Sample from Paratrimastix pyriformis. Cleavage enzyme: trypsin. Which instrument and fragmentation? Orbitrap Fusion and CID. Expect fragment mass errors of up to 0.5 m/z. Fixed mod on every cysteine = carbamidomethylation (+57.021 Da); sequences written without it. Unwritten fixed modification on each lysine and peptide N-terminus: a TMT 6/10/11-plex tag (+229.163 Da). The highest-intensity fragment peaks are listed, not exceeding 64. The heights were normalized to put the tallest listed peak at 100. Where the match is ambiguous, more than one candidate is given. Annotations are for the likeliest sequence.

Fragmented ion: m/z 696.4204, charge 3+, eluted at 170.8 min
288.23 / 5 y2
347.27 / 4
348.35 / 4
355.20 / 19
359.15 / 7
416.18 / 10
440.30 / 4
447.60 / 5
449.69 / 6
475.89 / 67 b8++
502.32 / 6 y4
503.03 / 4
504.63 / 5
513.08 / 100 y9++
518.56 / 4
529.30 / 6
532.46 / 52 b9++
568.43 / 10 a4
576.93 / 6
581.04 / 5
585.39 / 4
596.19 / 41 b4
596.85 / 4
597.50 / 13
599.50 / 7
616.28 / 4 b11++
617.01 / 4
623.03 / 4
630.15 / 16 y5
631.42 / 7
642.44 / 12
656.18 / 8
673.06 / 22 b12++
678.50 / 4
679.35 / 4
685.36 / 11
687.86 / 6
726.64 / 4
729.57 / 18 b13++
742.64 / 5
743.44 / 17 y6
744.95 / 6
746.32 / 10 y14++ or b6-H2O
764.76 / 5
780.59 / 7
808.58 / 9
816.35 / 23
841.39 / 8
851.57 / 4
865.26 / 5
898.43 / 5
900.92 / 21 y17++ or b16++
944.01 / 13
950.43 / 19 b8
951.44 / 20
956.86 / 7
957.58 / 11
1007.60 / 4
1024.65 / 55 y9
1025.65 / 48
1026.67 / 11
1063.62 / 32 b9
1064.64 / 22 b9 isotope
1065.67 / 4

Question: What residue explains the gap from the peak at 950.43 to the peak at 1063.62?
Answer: A gap of 113.19 fits leucine or isoleucine (L/I), residue mass 113.08.

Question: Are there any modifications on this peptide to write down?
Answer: Negative.

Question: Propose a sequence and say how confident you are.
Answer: GLPVPAEGLPAILQDVIR
Confidence: 99%
Other candidates: none in contention

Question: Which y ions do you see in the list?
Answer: y2, y4, y5, y6 and y9.

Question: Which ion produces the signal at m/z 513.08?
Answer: m/z 513.08 represents y9++, namely the last 9 residues (PAILQDVIR), charge 2+.

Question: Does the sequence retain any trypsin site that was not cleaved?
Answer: Zero.

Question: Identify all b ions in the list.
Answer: b4, b8, b9, b11, b12 and b13.